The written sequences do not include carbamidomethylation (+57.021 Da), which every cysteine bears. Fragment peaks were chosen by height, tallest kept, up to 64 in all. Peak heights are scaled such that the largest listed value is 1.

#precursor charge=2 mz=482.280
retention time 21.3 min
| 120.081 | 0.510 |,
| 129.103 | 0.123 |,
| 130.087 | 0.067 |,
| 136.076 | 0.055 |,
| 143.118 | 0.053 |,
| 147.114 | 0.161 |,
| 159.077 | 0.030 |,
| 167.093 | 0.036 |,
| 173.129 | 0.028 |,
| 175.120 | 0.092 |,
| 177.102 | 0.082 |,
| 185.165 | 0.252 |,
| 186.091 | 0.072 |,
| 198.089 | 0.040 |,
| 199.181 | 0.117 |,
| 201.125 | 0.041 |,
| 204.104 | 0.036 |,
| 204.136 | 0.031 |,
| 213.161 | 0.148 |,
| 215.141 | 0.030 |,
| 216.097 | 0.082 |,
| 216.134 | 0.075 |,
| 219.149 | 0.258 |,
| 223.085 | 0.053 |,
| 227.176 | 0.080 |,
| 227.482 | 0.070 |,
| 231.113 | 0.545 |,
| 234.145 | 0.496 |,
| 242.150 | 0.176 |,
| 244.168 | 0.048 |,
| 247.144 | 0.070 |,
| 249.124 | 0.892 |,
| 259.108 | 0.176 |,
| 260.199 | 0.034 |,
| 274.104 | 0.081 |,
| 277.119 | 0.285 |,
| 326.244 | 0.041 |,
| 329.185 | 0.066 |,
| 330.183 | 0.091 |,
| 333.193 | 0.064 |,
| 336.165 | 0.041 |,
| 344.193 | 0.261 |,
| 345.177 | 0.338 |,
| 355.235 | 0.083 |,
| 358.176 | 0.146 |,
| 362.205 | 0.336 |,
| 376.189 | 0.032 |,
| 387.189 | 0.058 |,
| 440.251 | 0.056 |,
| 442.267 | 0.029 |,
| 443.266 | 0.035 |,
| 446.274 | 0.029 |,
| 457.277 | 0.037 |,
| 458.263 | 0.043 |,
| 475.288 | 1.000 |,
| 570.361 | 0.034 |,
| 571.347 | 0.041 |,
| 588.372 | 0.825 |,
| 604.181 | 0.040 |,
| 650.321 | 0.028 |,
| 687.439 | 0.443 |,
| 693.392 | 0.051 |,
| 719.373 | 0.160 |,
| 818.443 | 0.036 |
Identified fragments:
120.081 → Imm-F
129.103 → y1-H2O
130.087 → y1-NH3
147.114 → y1
185.165 → int VI-CO
198.089 → int QS-H2O
199.181 → int IL-CO
213.161 → int VI
216.097 → int QS
216.134 → y2-H2O
219.149 → int FV-CO
227.176 → int IL
234.145 → y2
242.150 → int LQ
247.144 → int FV
249.124 → a2
259.108 → b2-H2O
277.119 → b2
326.244 → int VIL
329.185 → int LQS
344.193 → y3-H2O
345.177 → y3-NH3
355.235 → int ILQ
358.176 → b3-H2O
362.205 → y3
376.189 → b3
442.267 → int ILQS
457.277 → y4-H2O
458.263 → y4-NH3
475.288 → y4
570.361 → y5-H2O
571.347 → y5-NH3
588.372 → y5
687.439 → y6
Sequence: EFVILQSK
Posterior probability: 99%
Modifications: none | Molecular formula: C45H74N10O13 | Cleavages seen: 6 of 7 | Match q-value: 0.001

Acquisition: Proteins were cut into peptides with trypsin. For these measurements the instrument was Q Exactive HF and fragmentation was done by HCD.